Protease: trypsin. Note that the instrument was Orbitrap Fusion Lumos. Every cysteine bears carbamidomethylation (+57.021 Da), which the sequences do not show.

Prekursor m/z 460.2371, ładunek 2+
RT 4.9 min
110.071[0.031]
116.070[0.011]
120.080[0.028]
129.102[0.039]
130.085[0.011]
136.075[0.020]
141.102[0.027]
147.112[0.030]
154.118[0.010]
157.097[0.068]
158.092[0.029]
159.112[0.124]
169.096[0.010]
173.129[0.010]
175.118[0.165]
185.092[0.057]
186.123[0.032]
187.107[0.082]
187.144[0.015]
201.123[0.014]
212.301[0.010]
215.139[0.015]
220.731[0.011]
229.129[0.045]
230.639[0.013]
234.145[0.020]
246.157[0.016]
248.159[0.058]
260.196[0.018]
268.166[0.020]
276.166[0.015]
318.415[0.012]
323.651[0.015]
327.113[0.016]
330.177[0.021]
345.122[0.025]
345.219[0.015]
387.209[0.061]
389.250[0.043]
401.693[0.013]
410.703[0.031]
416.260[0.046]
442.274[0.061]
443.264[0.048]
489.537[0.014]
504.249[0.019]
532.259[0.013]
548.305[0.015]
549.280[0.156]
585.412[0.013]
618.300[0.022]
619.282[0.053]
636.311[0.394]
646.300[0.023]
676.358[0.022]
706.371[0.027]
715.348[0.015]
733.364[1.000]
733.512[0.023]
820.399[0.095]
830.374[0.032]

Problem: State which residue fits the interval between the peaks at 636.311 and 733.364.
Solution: The interval measures 97.053 and matches proline (P), residue mass 97.053.

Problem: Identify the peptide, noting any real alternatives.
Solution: VSPSCLTR 99%

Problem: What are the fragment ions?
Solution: 175.118: y1 +R; 276.166: y2 +T; 389.250: y3 +L; 549.280: y4 +C; 636.311: y5 +S; 733.364: y6 +P; 820.399: y7 +S; 410.703: y7(2+); 187.107: b2 +VS; 158.092: y1-NH3; 532.259: y4-NH3; 618.300: y5-H2O; 619.282: y5-NH3; 715.348: y6-H2O; 401.693: y7-H2O(2+); 169.096: b2-H2O; 159.112: a2; 157.097: internal SP-CO; 185.092: internal SP; 187.144: internal LT-CO; 215.139: internal LT; 327.113: internal PSC-H2O; 345.122: internal PSC

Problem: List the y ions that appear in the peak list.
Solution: y1, y2, y3, y4, y5, y6 and y7.